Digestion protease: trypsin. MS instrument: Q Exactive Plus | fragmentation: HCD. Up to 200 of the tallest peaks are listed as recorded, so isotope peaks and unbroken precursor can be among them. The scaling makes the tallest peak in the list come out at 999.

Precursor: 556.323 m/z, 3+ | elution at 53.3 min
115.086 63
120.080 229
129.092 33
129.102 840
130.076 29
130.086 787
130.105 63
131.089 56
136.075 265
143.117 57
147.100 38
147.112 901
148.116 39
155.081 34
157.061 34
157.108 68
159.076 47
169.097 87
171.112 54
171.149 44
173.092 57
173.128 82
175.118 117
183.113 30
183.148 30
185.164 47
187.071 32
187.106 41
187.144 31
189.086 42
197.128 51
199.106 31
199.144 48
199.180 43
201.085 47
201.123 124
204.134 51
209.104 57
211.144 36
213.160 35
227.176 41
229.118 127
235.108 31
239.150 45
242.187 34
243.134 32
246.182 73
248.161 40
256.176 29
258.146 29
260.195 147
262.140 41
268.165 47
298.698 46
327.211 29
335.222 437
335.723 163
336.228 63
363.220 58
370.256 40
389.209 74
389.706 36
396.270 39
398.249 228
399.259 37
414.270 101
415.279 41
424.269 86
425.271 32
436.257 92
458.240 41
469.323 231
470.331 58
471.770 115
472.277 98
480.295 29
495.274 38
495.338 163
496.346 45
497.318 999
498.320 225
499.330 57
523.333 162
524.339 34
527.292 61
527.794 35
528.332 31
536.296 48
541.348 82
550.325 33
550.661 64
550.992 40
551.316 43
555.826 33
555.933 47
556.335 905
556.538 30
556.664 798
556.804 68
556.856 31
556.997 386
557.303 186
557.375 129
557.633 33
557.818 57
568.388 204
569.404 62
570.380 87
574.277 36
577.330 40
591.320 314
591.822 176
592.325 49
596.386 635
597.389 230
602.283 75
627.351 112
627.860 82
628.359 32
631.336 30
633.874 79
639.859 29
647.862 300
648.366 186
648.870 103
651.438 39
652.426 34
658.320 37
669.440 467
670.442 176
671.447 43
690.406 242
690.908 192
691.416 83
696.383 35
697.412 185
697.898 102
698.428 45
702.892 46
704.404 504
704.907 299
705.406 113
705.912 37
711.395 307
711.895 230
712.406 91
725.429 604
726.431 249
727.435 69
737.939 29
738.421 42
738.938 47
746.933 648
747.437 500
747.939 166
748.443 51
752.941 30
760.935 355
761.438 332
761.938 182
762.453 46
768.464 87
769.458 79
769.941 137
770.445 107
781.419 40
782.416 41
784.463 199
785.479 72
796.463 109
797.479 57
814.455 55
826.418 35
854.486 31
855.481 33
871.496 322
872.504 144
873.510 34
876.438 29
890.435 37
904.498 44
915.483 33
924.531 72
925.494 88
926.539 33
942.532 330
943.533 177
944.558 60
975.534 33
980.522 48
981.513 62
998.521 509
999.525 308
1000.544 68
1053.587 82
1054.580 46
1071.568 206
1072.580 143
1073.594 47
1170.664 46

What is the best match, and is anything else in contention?
1. RLGAVVEASDVRPAVK [0.99]

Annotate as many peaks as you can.
497.318: b5
147.112: y1
129.102: y1-18
130.086: y1-17
746.933: y15-18^2+
596.386: b6
725.429: b7
998.521: b10
747.437: y15-18^2+ isotope
669.440: y6
335.222: y6^2+
760.935: b15^2+
761.438: b15^2+ isotope
942.532: y9
871.496: y8
999.525: b10 isotope
711.395: b14^2+
726.431: b7 isotope
469.323: a5
597.389: b6 isotope
711.895: b14^2+ isotope
398.249: b4
498.320: b5 isotope
1071.568: y10
568.388: a6
784.463: y7
761.938: b15^2+ 2nd isotope
943.533: y9 isotope
670.442: y6 isotope
747.939: y15-18^2+ 2nd isotope
335.723: y6^2+ isotope
872.504: y8 isotope
1072.580: y10 isotope
229.118: int VE
201.123: int VE-28
471.770: y9^2+
627.351: b12^2+
796.463: b8
414.270: y4
436.257: y8^2+
925.494: y9-17
169.097: int PA
246.182: y2
924.531: y9-18
727.435: b7 2nd isotope
550.661: prec-18^3+ isotope
130.105: y1-18 isotope
527.292: y10-18^2+
470.331: a5 isotope
363.220: b7^2+
143.117: int LG-28
173.092: int EA-28
131.089: y1-17 isotope
171.112: int LG
748.443: y15-18^2+ 3rd isotope
199.144: int VV
536.296: y10^2+
980.522: b10-18
159.076: int AS
268.165: int PAV
201.085: int EA
298.698: b6^2+
171.149: int VV-28
671.447: y6 2nd isotope
370.256: a4
550.992: prec-18^3+ 2nd isotope
148.116: y1 isotope
527.794: y10-18^2+ isotope
873.510: y8 2nd isotope
550.325: prec-18^3+
327.211: b3
480.295: b5-17
256.176: int VR